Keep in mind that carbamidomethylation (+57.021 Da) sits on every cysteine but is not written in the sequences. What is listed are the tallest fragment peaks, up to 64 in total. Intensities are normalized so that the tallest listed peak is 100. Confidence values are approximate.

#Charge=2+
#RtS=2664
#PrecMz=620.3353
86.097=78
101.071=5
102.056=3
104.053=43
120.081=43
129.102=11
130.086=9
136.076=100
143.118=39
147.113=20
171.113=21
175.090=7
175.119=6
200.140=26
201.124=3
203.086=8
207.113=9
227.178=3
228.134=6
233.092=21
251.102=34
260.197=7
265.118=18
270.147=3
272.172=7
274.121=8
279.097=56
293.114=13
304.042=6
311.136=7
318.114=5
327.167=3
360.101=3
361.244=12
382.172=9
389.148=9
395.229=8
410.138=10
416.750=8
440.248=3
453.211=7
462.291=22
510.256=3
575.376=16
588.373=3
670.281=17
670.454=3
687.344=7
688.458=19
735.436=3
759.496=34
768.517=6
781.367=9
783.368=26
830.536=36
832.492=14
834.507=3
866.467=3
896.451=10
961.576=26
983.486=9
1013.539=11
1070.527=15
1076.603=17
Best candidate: YDMAALLTTIK [near certain, 99%]
Formula: C56H94N12O17S
Calculated mass: 1238.6581 Da
Matched intensity: 59%
Cleavages seen: 10 of 10
From protein: Microtubule-actin cross-linking factor 1, isoforms 6/7 (MACF1, O94854)
Taxon: Homo sapiens
Measured neutral mass: 1238.656 Da
Fragment annotation: 147.113 [y1], 260.197 [y2], 361.244 [y3], 462.291 [y4], 575.376 [y5], 688.458 [y6], 759.496 [y7], 830.536 [y8], 961.576 [y9], 1076.603 [y10], 279.097 [b2], 410.138 [b3], 129.102 [y1-H2O], 130.086 [y1-NH3], 670.454 [y6-H2O], 251.102 [a2], 175.090 [int MA-CO], 203.086 [int MA], 227.178 [int LL], 274.121 [int MAA], 318.114 [int DMA], 389.148 [int DMAA], 86.097 [imm(L/I)], 104.053 [imm(M)], 136.076 [imm(Y)]

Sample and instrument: Sample origin: Homo sapiens. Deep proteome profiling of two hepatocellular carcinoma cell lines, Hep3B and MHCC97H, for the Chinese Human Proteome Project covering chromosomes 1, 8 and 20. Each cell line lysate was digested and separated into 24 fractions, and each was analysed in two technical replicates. Conditions of this sample: run type: fraction series; strain: Hep3B; material: cells; health: hepatocellular carcinoma; method: Q Exactive, data-dependent LC-MS/MS; fraction: fraction 15. The fragmentation method was HCD.